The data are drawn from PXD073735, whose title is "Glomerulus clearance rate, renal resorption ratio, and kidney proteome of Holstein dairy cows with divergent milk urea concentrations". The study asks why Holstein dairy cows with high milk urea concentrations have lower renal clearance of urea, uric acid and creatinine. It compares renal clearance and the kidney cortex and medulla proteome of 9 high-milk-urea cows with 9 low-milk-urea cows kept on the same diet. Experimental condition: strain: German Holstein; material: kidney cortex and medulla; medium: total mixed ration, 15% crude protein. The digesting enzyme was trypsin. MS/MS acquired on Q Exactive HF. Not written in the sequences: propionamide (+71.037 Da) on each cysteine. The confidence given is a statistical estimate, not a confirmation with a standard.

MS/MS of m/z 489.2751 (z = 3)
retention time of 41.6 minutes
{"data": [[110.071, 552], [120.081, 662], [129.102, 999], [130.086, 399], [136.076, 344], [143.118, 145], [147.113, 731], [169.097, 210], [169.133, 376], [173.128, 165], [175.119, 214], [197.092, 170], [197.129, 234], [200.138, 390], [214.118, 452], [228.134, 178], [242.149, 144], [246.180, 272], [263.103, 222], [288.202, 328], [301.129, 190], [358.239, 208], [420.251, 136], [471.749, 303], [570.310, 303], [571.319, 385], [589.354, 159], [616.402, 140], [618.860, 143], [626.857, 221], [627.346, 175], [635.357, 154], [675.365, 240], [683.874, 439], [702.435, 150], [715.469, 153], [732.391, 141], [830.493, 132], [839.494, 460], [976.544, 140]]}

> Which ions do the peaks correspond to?
147.113  y1+
589.354  y5+
702.435  y6+
839.494  y7+
420.251  y7++
570.310  y9++
626.857  y10++
683.874  y11++
214.118  b2+
976.544  b8+
129.102  y1-H2O+
130.086  y1-NH3+
675.365  y11-NH3++
197.092  b2-NH3+
200.138  int NL-CO
228.134  int NL
301.129  int YH
110.071  Imm-H
136.076  Imm-Y

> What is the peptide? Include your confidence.
- VNLYHHLVETLK: 0.99

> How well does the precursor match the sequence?
We calculate m/z 489.2769, so the error is -3.7 ppm.